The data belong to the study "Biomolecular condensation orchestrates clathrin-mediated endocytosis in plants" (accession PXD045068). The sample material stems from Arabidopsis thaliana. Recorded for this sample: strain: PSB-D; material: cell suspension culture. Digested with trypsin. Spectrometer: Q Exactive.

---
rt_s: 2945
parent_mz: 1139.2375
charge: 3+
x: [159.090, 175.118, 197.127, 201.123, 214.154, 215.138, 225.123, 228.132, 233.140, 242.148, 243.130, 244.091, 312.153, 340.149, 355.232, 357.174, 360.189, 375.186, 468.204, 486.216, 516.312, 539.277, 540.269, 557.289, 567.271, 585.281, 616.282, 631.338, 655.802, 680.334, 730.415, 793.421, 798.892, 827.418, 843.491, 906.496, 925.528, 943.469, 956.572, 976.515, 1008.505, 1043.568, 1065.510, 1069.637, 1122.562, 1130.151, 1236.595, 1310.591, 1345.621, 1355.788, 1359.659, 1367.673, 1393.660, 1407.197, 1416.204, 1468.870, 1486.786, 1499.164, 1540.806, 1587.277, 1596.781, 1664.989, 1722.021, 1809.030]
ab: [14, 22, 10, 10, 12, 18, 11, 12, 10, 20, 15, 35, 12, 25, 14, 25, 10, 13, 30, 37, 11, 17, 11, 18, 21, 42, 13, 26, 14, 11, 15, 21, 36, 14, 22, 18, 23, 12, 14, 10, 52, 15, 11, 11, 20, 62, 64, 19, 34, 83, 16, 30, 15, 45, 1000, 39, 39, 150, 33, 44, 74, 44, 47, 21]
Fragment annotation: 159.090 = W immonium | 175.118 = y1 | 197.127 = int VP | 201.123 = int SI | 214.154 = int IQ-28 | 215.138 = a2 | 225.123 = b2-18 | 228.132 = int QV | 242.148 = int IQ | 243.130 = b2 | 244.091 = int DQ | 340.149 = b3-18 | 357.174 = int LDQ | 360.189 = int VPY | 468.204 = b4-18 | 486.216 = b4 | 557.289 = a5 | 567.271 = b5-18 | 585.281 = b5 | 1008.505 = y18^2+ | 1043.568 = y10 | 1122.562 = y20^2+ | 1236.595 = y22^2+ | 1367.673 = y24^2+ | 1393.660 = b24^2+ | 1407.197 = y25-18^2+ | 1416.204 = y25^2+ | 1486.786 = y14 | 1587.277 = y28^2+
Call: ELDQVPYVVELDEREDGWSIQTALGEIVGR
Certainty: very likely
Monoisotopic mass: 3414.6943 Da | Error: -1.1 ppm | Share of listed intensity explained: 64% | Backbone bonds with an ion: 11 of 29 | Order not fixed by the main ion series: E1-L2, D3-Q4, Y7-V8, V9-E10, L11-D12, E13-D16, G17-I20, Q21-L24, G25-G29